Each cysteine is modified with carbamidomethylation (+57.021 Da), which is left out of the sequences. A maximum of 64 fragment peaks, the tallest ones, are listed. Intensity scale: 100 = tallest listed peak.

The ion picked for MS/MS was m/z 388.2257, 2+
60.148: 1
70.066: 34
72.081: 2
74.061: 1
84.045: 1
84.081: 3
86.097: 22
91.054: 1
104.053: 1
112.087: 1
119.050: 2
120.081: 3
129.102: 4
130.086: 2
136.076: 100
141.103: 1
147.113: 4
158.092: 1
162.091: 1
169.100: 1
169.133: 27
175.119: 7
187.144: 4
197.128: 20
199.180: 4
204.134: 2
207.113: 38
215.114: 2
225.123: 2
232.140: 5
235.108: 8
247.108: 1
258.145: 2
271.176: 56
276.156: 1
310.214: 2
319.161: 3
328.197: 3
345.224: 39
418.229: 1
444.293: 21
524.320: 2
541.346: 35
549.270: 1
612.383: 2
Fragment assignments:
  175.119 y1 +R
  232.140 y2 +G
  345.224 y3 +L
  444.293 y4 +V
  541.346 y5 +P
  271.176 y5++
  612.383 y6 +A
  235.108 b2 +YA
  158.092 y1-NH3
  215.114 y2-NH3
  328.197 y3-NH3
  524.320 y5-NH3
  207.113 a2
  169.133 int PV-CO
  197.128 int PV
  310.214 int PVL
  70.066 imm. P
  72.081 imm. V
  86.097 imm. L/I
  112.087 imm. R-NH3
  136.076 imm. Y
Possible peptides:
- YAPVLGR (0.99)
Calculated monoisotopic mass: 774.4388 Da | Mass error: -2.5 ppm | Explained intensity: 90% | Bond coverage: 6 of 6 | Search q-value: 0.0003 | Organism: Segatella baroniae | Observed mass: 774.437 Da

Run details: Species: Segatella baroniae B14. The sample: strain: B14; material: cells; medium: M2-B. Digested with trypsin. Note that the data were acquired on Q Exactive HF with HCD fragmentation.